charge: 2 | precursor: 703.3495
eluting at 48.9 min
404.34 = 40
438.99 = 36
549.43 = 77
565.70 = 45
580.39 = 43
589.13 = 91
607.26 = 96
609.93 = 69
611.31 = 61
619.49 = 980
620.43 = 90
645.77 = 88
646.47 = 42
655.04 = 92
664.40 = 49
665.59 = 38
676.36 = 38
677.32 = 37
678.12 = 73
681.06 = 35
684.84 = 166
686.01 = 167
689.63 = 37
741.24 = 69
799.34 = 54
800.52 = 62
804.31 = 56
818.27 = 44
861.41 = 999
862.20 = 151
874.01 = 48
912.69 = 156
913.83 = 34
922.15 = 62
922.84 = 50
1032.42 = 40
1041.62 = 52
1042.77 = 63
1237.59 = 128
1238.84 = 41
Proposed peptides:
* PAPVEISYENMR	0.99
Modified residues: none
Molecular formula: C61H96N16O20S
Theoretical neutral mass: 1404.6708 Da
Precursor error: +9.7 ppm
Share of listed intensity explained: 37%
Cleavages seen: 6 of 11
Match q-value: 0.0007
Organism: Homo sapiens
Observed mass: 1404.684 Da
Order taken from the database: P3-V4, S7-Y8, E9-R12
Annotated peaks: 549.43 (y4) | 799.34 (y6) | 912.69 (y7) | 1041.62 (y8) | 1237.59 (y10) | 619.49 (y10²⁺) | 655.04 (y11²⁺) | 607.26 (b6) | 676.36 (b7-H2O) | 913.83 (y7 iso1)

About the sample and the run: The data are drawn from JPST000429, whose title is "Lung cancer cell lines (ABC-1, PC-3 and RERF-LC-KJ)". The sample under study is from Homo sapiens. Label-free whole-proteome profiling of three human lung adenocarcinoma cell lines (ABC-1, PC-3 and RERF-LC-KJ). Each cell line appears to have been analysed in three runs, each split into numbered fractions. Sample conditions: strain: ABC-1; material: cells; health: lung adenocarcinoma. Protease: trypsin. Fragmentation was carried out by CID, with LTQ Orbitrap as the instrument. The fragment scans are low resolution (about ±0.5 m/z).